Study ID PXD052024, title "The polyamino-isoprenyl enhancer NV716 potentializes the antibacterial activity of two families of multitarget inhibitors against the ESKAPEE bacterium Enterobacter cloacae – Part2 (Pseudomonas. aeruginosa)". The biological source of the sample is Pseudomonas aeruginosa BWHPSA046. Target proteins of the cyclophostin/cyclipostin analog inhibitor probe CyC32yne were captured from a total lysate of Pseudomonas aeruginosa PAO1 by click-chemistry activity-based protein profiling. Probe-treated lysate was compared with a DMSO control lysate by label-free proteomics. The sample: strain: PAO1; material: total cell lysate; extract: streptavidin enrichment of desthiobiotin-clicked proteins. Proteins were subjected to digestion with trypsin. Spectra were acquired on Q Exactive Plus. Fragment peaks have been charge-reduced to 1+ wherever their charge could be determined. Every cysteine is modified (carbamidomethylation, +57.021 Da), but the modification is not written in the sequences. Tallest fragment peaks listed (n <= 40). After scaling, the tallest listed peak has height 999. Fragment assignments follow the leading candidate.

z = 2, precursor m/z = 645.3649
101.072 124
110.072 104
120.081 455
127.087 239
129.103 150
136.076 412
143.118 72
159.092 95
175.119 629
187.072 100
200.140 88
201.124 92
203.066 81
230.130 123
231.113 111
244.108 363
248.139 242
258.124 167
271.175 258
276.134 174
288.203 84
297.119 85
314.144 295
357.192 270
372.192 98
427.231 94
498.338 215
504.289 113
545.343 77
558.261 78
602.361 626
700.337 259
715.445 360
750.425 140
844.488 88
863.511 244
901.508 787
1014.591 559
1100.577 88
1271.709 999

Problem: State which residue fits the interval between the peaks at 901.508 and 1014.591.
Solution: Observed 113.083, residue mass 113.084, matched to leucine or isoleucine (L/I).

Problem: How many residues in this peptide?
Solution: It contains 12 residues.

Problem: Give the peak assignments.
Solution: 901.508: y9, 175.119: y1, 602.361: y6, 1014.591: y10, 120.081: immonium F, 715.445: y7, 248.139: a2, 276.134: b2, 258.124: b2-H2O, 101.072: a1, 187.072: internal GE, 372.192: b3-NH3, 201.124: internal LS, 844.488: y8, 558.261: b5-NH3, 545.343: y5

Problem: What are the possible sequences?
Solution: QFLGELGLSLGR - confident